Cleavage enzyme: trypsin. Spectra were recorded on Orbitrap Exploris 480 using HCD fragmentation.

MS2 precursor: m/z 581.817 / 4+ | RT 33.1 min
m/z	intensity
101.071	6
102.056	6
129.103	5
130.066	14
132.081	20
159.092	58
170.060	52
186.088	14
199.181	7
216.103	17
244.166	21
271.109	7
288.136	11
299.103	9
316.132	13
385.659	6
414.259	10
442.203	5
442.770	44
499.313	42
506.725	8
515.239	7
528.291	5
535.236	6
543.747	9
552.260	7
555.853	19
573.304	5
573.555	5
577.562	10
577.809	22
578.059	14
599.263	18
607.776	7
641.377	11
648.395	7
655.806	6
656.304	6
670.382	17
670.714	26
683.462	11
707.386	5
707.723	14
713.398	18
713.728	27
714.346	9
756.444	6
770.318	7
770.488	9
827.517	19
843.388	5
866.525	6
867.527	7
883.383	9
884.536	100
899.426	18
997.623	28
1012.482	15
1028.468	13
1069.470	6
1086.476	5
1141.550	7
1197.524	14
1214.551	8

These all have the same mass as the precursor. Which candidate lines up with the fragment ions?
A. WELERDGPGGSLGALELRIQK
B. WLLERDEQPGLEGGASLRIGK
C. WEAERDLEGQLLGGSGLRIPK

The answer is C, WEAERDLEGQLLGGSGLRIPK.

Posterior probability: 99%
Fragment assignments: immonium Q 101.07, immonium E 102.06, y1-H2O 129.10, immonium W 159.09, int(GQ) 186.09, y2 244.17, a2 288.14, b2 316.13, b6-NH3^2 385.66, y8^2 414.26, b7-NH3^2 442.20, y9^2 442.77, y10^2 499.31, b8-NH3^2 506.73, b8^2 515.24, b9-NH3^2 535.24, b9^2 543.75, y11^2 555.85, precursor-NH3^4 577.56, precursor-NH3^4 iso1 577.81, precursor-NH3^4 iso2 578.06, b10-NH3^2 599.26, b10^2 607.78, y13^2 648.40, b11-NH3^2 655.81, b11-NH3^2 iso1 656.30, y19^3 670.38, y19^3 iso1 670.71, y6 683.46, y20^3 713.40, y20^3 iso1 713.73, b6-NH3 770.32, y7 770.49, y8 827.52, y9-H2O 866.53, b7-NH3 883.38, y9 884.54, y10 997.62, b9-NH3 1069.47, b9 1086.48, b10-NH3 1197.52, b10 1214.55